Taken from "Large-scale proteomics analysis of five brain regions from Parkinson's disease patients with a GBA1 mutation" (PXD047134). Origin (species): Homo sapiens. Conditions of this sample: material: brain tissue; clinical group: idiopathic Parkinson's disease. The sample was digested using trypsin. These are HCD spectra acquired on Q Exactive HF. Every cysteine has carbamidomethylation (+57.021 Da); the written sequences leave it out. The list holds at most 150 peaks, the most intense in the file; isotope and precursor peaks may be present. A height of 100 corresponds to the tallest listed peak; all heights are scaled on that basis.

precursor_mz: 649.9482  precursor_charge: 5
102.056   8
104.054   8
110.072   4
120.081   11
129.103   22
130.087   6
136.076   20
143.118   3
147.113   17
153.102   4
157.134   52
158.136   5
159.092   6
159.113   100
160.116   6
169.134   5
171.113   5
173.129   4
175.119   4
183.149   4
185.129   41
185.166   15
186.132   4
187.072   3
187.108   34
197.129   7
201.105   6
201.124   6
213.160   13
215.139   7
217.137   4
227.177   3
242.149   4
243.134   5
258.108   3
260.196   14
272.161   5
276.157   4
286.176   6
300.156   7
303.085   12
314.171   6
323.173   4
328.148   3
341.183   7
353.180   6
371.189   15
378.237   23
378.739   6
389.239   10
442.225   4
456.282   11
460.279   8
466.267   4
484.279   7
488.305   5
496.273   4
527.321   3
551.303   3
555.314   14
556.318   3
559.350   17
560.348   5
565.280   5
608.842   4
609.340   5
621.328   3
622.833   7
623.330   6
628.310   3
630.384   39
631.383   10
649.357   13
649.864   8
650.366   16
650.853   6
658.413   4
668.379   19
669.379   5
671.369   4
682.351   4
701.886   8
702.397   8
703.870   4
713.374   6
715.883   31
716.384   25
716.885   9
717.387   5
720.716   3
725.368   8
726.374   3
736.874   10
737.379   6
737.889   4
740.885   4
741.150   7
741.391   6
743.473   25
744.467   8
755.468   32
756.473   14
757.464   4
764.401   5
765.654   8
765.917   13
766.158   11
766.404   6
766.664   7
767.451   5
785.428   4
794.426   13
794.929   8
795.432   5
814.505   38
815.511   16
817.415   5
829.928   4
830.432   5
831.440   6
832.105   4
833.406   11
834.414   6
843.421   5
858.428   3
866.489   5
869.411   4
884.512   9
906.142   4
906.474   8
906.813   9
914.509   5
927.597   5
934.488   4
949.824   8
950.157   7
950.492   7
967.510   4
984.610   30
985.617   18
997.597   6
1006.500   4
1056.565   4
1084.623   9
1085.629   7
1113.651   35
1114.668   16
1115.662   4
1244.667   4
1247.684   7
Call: SVVLMSHLGRPD[Dehydrated]GVPMPDKYSLEPVAVELK
Conf.: leaning, 70%
Next best: SVVLMS[Dehydrated]HLGRPDGVPMPDKYSLEPVAVELK [doubtful, 20%]
Too few site-determining ions to place the modification firmly.
Protein match: Phosphoglycerate kinase 1 (PGK1, P00558); Protein positions: 57-86
Assignments, assuming the first: 147.113 y1, 260.196 y2, 389.239 y3, 488.305 y4, 559.350 y5, 658.413 y6, 755.468 y7, 378.237 y7^2, 884.512 y8, 997.597 y9, 1084.623 y10, 1247.684 y11, 794.426 y14^2, 831.440 y23^3, 906.142 y25^3, 949.824 y26^3, 187.108 b2, 286.176 b3, 715.883 b14^2, 764.401 b15^2, 829.928 b16^2, 129.103 y1-18, 130.087 y1-17, 866.489 y8-18, 785.428 y14-18^2, 159.113 a2, 300.156 internal AVE, 341.183 internal PDK, 496.273 internal PVAVE, 102.056 imm E, 104.054 imm M, 110.072 imm H, 136.076 imm Y, 160.116 a2 iso1, 378.739 y7^2 iso1, 560.348 y5 iso1, 716.384 b14^2 iso1, 716.885 b14^2 iso2, 717.387 b14^2 iso3, 756.473 y7 iso1, 794.929 y14^2 iso1, 795.432 y14^2 iso2, 830.432 b16^2 iso1, 906.474 y25^3 iso1, 906.813 y25^3 iso2, 950.157 y26^3 iso1, 950.492 y26^3 iso2, 1085.629 y10 iso1